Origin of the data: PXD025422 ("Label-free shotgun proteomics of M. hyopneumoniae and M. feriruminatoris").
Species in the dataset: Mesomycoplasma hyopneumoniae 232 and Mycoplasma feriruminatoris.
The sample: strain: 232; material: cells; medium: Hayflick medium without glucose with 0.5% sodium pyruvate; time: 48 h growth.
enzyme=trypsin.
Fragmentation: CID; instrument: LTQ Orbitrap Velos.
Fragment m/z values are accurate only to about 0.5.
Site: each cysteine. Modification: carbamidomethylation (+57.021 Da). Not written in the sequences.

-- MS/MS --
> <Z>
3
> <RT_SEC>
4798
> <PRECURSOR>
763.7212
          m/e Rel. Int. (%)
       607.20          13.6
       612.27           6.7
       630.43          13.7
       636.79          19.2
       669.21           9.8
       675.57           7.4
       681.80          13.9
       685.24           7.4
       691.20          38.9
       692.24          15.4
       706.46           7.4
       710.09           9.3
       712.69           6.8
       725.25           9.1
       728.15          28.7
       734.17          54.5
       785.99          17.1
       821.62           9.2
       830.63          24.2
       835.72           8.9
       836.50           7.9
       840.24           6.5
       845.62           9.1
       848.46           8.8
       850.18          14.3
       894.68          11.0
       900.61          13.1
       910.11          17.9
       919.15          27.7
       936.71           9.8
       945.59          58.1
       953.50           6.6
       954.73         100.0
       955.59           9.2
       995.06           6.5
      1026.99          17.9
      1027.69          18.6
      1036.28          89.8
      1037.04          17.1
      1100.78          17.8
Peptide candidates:
  ASIETGAPILVHTQLGTM[+15.9949]AYEA (good, 85%)
  ASIETGAP[+15.9949]ILVHTQLGTMAYEA (speculative, 5%)
Intensity explained: 48% | Bond coverage: 9 of 21 | Residues the ladder does not order: A1-T5, G6-A7, P8-I9, V11-Q14, L15-T17, E21-A22
Fragment annotation under the best match: 669.21 [y12^2]; 725.25 [y13^2]; 830.63 [y15^2]; 894.68 [y17^2]; 630.43 [b7]; 840.24 [b9]; 953.50 [b10]; 710.09 [b14^2]; 845.62 [b17^2]; 919.15 [b18^2]; 954.73 [b19^2]; 1036.28 [b20^2]; 612.27 [b7-H2O]; 785.99 [b16-H2O^2]; 910.11 [b18-H2O^2]; 1100.78 [b21^2 or y21-H2O^2]